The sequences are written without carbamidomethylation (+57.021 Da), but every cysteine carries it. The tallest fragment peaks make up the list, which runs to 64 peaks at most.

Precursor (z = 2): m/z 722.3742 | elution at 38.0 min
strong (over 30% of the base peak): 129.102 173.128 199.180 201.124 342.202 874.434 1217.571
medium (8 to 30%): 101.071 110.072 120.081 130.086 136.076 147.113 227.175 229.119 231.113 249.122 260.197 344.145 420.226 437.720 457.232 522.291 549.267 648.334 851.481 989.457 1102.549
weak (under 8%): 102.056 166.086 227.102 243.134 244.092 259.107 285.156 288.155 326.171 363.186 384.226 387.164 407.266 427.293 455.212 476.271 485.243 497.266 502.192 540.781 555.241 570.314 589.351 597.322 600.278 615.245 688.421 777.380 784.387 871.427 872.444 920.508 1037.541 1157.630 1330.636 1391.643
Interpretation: LLDLDPEVECLK 0.99
Modified residues: only the fixed ones
Chemical formula: C63H106N14O22S
Calculated mass: 1442.7327 Da
Precursor mass error: +0.8 ppm
Intensity explained: 67%
Source protein: Golgi phosphoprotein 3 (GOLPH3, Q9H4A6)
Protein positions: 271-282
Precursor neutral mass: 1442.734 Da
Order taken from the database: none
Ion assignments: y7 at 874.434; a2 at 199.180; b3 at 342.202; y10 at 1217.571; y1-H2O at 129.102; internal LD-CO at 201.124; b2 at 227.175; y8 at 989.457; internal LD at 229.119; y1 at 147.113; internal DLD at 344.145; y9 at 1102.549; internal LDLD at 457.232; y4 at 549.267; y5 at 648.334; y3 at 420.226; y7^2 at 437.720; y1-NH3 at 130.086; y2 at 260.197; internal PEVEC at 615.245; b5 at 570.314; y6 at 777.380; imm E at 102.056; internal LDPE at 455.212; internal LDP at 326.171; internal PE at 227.102; y10-H2O^2 at 600.278

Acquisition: The sample was prepared from Homo sapiens. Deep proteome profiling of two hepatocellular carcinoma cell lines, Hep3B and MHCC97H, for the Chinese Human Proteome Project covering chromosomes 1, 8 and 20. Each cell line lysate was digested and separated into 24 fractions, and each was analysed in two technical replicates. Experimental condition: run type: fraction series; strain: Hep3B; material: cells; health: hepatocellular carcinoma; method: Q Exactive, data-dependent LC-MS/MS; fraction: fraction 2. Fragmentation technique: HCD.